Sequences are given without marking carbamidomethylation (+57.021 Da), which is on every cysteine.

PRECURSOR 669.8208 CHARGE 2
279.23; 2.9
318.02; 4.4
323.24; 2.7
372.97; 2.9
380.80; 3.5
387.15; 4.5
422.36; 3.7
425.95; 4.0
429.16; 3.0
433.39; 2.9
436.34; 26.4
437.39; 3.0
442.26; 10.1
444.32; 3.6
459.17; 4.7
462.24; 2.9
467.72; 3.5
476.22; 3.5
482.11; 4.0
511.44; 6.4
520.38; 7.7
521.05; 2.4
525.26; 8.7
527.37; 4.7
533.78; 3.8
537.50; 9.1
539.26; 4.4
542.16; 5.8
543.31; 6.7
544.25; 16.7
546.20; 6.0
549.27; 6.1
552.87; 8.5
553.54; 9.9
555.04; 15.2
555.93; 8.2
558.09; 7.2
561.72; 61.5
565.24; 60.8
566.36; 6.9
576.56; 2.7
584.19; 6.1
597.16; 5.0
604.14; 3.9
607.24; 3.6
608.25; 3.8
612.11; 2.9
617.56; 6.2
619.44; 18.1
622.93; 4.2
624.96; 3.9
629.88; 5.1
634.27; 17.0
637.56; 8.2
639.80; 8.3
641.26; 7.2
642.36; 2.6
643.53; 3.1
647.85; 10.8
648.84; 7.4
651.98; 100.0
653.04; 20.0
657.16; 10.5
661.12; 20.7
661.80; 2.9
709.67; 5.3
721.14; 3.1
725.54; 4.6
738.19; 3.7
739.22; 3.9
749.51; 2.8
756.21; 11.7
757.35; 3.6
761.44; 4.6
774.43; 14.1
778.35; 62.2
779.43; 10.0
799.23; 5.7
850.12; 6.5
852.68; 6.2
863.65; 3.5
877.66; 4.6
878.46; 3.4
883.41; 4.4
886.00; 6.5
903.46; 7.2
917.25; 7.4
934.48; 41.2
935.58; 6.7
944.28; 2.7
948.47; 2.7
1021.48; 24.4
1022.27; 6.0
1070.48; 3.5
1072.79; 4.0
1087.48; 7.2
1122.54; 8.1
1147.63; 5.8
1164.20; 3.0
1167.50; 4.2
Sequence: TDTSGVNVEGGFR
Estimated probability: 99%
Modified residues: none; Calculated mass: 1337.6212 Da; Error: +4.4 ppm; Intensity explained: 41%; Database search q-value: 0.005; Observed mass: 1337.627 Da; Residues the ladder does not order: N7-V8, G10-R13
Fragment matches: 436.34: y4, 565.24: y5, 778.35: y7, 934.48: y9, 1021.48: y10, 1122.54: y11, 561.72: y11 2+, 619.44: y12 2+, 462.24: b5, 774.43: b8, 903.46: b9, 552.87: y11-H2O 2+, 387.15: b4-H2O, 543.31: b6-H2O, 661.12: precursor-H2O 2+, 437.39: y4 iso1, 566.36: y5 iso1, 779.43: y7 iso1, 935.58: y9 iso1

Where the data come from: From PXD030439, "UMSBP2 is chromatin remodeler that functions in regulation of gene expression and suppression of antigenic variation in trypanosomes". Sample species: Trypanosoma brucei. Sample conditions: material: cell lysate; treatment: affinity pull-down with TbUMSBP2 bait; extract: high-salt eluate, SDS-PAGE gel band, tryptic digest. Digested with trypsin. Data were collected with CID fragmentation on LTQ Orbitrap. Expect fragment mass errors of up to 0.5 m/z.